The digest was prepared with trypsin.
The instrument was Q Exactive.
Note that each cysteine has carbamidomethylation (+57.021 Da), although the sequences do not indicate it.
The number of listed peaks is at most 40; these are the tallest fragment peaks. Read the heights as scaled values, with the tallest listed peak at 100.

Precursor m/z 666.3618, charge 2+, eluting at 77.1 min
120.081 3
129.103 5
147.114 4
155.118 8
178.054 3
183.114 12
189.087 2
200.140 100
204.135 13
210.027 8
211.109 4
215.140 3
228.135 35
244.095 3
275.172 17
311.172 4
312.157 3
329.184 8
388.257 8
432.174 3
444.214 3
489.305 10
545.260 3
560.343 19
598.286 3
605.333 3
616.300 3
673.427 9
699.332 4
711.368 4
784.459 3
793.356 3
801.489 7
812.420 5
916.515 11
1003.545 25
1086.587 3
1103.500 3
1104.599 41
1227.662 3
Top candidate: NLTSDQIATIAGK (99%)
Formula: C56H98N16O21; Calculated monoisotopic mass: 1330.7092 Da; Mass error: -0.1 ppm; Neutral mass: 1330.709 Da; Order taken from the database: N1-L2
Fragment assignments:
120.081 3 ?
129.103 5 y1-H2O
147.114 4 y1
155.118 8 ?
178.054 3 ?
183.114 12 ?
189.087 2 internal TS
200.140 100 a2
204.135 13 y2
210.027 8 ?
211.109 4 b2-NH3
215.140 3 internal LT
228.135 35 b2
244.095 3 internal DQ
275.172 17 y3
311.172 4 b3-H2O
312.157 3 b3-NH3
329.184 8 b3
388.257 8 y4
432.174 3 internal TSDQ
444.214 3 internal SDQI
489.305 10 y5
545.260 3 ?
560.343 19 y6
598.286 3 ?
605.333 3 ?
616.300 3 ?
673.427 9 y7
699.332 4 ?
711.368 4 ?
784.459 3 y8-NH3
793.356 3 ?
801.489 7 y8
812.420 5 ?
916.515 11 y9
1003.545 25 y10
1086.587 3 y11-H2O
1103.500 3 ?
1104.599 41 y11
1227.662 3 ?